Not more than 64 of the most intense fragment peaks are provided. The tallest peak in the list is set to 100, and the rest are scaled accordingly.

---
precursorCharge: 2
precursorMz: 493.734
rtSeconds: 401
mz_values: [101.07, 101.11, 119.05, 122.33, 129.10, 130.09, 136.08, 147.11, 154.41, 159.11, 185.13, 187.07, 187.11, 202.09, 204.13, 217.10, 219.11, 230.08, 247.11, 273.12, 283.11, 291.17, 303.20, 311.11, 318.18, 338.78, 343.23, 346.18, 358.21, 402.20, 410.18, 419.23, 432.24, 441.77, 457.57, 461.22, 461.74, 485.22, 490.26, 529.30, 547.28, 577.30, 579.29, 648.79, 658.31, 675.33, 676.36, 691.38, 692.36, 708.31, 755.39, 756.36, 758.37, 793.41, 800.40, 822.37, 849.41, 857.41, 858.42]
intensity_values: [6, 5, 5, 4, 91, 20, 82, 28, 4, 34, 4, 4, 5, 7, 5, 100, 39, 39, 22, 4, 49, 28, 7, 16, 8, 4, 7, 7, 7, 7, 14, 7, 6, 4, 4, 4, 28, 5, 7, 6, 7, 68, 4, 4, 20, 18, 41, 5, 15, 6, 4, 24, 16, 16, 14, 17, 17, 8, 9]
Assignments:
147.11,y1
204.13,y2
291.17,y3
419.23,y4
490.26,y5
577.30,y6
676.36,y7
311.11,b2
410.18,b3
129.10,y1-H2O
130.09,y1-NH3
187.11,y2-NH3
402.20,y4-NH3
247.11,b2-CH4SO
346.18,b3-CH4SO
283.11,a2
461.74,parent-CH4SO++
485.22,parent-NH3++
101.07,Q immonium
101.11,K immonium
136.08,Y immonium
Putative peptide: M[+15.9949]YVSAQSGK
Confidence in the match: very strong, 99%
Elemental formula: C41H67N11O15S
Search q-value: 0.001
Protein: ATP-dependent zinc metalloprotease FtsH (ftsH1, Q187D7)
Residues: 153-161
Neutral mass: 985.453 Da

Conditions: Sample origin: Clostridioides difficile 630. Sample conditions: strain: 630Δerm; genotype: wild type; material: cells; medium: brain heart infusion; treatment: none (control, before nisin); time: 0 min; extract: membrane fraction; method: Q Exactive, top10 DDA. Digested with trypsin. Fragmentation | HCD.